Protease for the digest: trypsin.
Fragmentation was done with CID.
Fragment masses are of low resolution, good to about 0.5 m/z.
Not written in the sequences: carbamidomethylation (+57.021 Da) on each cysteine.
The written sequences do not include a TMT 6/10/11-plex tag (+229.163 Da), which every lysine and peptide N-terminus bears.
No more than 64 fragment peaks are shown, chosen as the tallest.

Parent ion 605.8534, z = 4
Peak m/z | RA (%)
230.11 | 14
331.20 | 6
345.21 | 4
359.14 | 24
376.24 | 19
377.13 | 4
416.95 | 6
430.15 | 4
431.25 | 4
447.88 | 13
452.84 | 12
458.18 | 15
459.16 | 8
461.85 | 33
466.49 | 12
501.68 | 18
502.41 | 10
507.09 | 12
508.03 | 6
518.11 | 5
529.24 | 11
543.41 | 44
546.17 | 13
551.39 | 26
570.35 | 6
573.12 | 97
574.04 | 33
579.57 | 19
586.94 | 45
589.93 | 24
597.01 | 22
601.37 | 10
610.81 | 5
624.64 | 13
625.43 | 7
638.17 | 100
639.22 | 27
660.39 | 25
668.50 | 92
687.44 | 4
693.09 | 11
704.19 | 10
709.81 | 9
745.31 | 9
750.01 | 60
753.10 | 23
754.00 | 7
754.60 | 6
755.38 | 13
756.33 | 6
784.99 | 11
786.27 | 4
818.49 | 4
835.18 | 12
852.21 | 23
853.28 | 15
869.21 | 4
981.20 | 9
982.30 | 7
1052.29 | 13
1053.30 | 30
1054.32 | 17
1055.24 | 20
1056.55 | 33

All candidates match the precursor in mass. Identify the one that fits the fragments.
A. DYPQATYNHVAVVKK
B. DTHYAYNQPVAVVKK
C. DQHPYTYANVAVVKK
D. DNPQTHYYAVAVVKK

D

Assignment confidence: almost certain, 99%
Matched peaks:
668.50: y8^2
750.01: y9^2
586.94: y7^2
543.41: b7^2
461.85: b6^2
551.39: y6^2
660.39: b9^2
376.24: y1
546.17: y10^3
466.49: y4^2
693.09: y14^3
601.37: parent-H2O^4
745.31: b11^2
709.81: b10^2
416.95: y3^2
818.49: y10^2
345.21: b1
869.21: y11^2
377.13: y1+i